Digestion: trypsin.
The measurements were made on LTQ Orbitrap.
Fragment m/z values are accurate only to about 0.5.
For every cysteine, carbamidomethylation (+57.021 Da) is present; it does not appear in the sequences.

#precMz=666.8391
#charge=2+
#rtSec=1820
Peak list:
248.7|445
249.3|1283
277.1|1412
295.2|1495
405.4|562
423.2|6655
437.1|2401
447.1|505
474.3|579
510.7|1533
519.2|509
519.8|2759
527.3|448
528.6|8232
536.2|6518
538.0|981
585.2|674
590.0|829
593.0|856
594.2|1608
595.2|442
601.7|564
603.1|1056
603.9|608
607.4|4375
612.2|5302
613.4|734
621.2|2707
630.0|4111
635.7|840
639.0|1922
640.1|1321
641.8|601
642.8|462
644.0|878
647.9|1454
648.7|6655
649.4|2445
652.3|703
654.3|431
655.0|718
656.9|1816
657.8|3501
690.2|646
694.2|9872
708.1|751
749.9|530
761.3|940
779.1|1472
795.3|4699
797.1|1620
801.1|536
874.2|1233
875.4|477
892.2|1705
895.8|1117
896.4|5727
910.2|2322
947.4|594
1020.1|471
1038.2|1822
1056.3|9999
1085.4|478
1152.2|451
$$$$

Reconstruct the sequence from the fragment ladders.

The precursor has m/z 666.8391 and charge 2+, which gives a neutral mass of 1331.664 Da.

y ions in order from the C-terminus, measured from water plus a proton (19.018):
y2 295.2: +276.2 = tentatively E + F, or E + M(+15.99), or L/I + Y, order unknown
y3 423.2: +128.0 = K/Q
y4 536.2: +113.0 = L/I
y5 607.4: +71.2 = A
y6 694.2: +86.8 = S
y7 795.3: +101.1 = T
y8 896.4: +101.1 = T
y9 1056.3: +159.9 = C(+57.02)
Interval from the last y ion to the full peptide (MH+): 276.4 = tentatively E + F, or E + M(+15.99), or L/I + Y, order unknown

b ladder, starting at 1.007 for a proton, read from the N-terminus:
b2 277.1: +276.1 = tentatively E + F, or E + M(+15.99), or L/I + Y, order unknown
b3 437.1: +160.0 = C(+57.02)
b4 538.0: +100.9 = T
b5 639.0: +101.0 = T
b7 797.1: +158.1 = tentatively A + S, or G + T, order unknown
b8 910.2: +113.1 = L/I
b9 1038.2: +128.0 = K/Q
MH+ less water exceeds the last b ion by 276.5, corresponding to tentatively E + F, or E + M(+15.99), or L/I + Y, order unknown

What the steps support is <276.1>CTTSAL(K/Q)<276.2>; they leave the rest open. Any L could be I.

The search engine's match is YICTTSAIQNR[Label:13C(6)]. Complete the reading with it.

276.1: YI, 276.147 by calculation
276.2: NR[Label:13C(6)], 276.164 by calculation
Calculated mass 1331.660 Da; observed 1331.664 Da.

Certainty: secure
Identified fragments: 277.1 b2, 295.2 y2, 423.2 y3, 437.1 b3, 519.2 y4-NH3, 528.6 y9++, 536.2 y4, 538.0 b4, 585.2 y10++, 607.4 y5, 621.2 b5-H2O, 639.0 b5, 657.8 prec-H2O++, 694.2 y6, 708.1 b6-H2O, 779.1 b7-H2O, 795.3 y7, 797.1 b7, 892.2 b8-H2O, 896.4 y8, 910.2 b8, 1038.2 b9, 1056.3 y9